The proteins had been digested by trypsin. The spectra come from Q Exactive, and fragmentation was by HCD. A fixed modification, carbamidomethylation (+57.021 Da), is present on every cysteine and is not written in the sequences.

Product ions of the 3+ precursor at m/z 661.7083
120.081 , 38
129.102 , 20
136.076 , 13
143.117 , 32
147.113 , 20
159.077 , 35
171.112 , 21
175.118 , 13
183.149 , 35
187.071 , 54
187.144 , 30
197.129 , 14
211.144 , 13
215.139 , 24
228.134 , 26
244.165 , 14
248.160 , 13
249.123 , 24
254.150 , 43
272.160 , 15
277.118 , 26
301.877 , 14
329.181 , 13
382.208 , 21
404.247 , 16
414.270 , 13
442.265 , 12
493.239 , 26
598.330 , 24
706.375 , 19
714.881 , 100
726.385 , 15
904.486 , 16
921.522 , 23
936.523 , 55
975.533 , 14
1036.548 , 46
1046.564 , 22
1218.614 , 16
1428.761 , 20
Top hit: LTGLGLPID(-18.01)GQPLQGHSGIK, probability 85%
Modifications: dehydration on D9; Monoisotopic mass: 1982.0949 Da; Error: +4.1 ppm; Bonds covered: 10 of 19; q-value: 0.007
Matched peaks: 129.10 is y1-H2O, 143.12 is GL-CO internal, 147.11 is y1, 159.08 is TG internal, 171.11 is GL internal, 183.15 is LP-CO internal, 187.14 is a2, 197.13 is b2-H2O, 211.14 is LP internal, 215.14 is b2, 228.13 is GLG internal, 244.17 is a3, 254.15 is b3-H2O, 272.16 is b3, 329.18 is TGLG internal, 404.25 is y4, 414.27 is a5, 442.27 is b5, 493.24 is PID(-18.01)GQ internal, 598.33 is y6, 706.38 is y14-NH3(2+), 714.88 is y14(2+), 726.39 is y7, 936.52 is y9, 1046.56 is y10-H2O, 1218.61 is y12, 1428.76 is y14